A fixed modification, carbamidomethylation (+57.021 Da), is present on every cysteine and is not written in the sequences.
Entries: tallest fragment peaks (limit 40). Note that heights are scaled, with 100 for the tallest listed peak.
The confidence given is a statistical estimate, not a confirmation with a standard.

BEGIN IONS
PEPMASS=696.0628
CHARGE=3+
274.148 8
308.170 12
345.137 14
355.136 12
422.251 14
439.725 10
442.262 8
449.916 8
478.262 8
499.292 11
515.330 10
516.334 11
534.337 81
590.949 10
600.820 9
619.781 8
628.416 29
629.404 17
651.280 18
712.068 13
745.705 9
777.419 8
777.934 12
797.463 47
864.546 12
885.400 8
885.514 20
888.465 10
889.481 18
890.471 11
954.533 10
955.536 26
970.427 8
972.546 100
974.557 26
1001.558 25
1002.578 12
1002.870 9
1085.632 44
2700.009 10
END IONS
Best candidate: IHGLLPPCIISQELQVLR
Probability: 0.90
Molecular formula: C94H160N26O25S | Calculated mass: 2085.1769 Da | Precursor error: -4.9 ppm | Matched intensity: 51% | Bonds covered: 8 of 17 | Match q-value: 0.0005 | Protein: NADP-dependent malic enzyme (Me1, P06801) | Precursor neutral mass: 2085.167 Da | Termini: one end was not made by the enzyme | Residues the ladder does not order: I1-G3, P6-C8, Q12-E13, Q15-R18
Fragment annotation:
515.330 y4
628.416 y5
885.514 y7
972.546 y8
1085.632 y9
308.170 b3
534.337 b5
888.465 b8
1001.558 b9
954.533 y8-H2O
478.262 y8-NH3(2+)
516.334 b5-H2O
777.419 b14-H2O(2+)
442.262 int. IISQ

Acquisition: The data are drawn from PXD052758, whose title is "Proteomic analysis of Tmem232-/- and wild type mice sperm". Organism(s): Mus musculus. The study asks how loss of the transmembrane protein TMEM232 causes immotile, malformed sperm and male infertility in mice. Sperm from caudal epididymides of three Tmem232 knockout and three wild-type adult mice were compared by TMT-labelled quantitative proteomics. The sample: material: sperm from caudal epididymis; time: 8 weeks old; multiplexed genotypes: Tmem232 knockout and wild type. Digestion: trypsin. Instrument = timsTOF Pro. Where isotope peaks gave a fragment's charge, it was converted to its singly charged m/z.